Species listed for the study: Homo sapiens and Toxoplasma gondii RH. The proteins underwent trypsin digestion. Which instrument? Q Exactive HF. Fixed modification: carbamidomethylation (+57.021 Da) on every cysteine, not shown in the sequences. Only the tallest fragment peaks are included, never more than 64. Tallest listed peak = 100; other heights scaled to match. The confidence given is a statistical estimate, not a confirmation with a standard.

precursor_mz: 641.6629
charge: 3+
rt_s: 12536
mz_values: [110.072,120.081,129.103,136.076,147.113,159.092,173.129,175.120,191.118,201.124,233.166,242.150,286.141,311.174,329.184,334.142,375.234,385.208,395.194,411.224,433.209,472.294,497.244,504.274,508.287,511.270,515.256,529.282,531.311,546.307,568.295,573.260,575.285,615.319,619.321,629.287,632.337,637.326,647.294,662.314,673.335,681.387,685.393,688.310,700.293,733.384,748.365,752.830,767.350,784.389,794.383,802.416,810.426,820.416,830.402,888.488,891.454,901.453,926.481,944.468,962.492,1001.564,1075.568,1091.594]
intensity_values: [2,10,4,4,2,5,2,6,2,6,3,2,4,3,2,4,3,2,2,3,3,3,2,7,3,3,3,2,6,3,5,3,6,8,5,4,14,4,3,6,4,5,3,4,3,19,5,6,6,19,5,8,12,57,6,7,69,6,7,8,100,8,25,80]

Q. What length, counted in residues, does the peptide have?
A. The peptide is 18 residues long.

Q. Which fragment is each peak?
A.
- 962.492: y9
- 891.454: y8
- 820.416: y7
- 1075.568: y10
- 733.384: y6
- 632.337: y5
- 120.081: immonium F
- 504.274: y4
- 201.124: int(TV)
- 575.285: b6
- 662.314: b7
- 175.120: y1
- 159.092: immonium W
- 334.142: b3
- 286.141: int(ADV)
- 433.209: b4
- 375.234: y3
- 242.150: int(VAA)
- 329.184: int(VAAS)
- 173.129: int(TV-CO)
- 529.282: y10-H2O^2+
- 191.118: a2

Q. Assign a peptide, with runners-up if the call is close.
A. FADVAASWLAASTQETVR
ID confidence: 99%
Competing matches: none close

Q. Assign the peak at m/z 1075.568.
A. The m/z 1075.568 peak is y10, meaning the last 10 residues (LAASTQETVR), charge 1+.

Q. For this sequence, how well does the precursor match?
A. The m/z calculates to 641.6584, so the error is +7.0 ppm.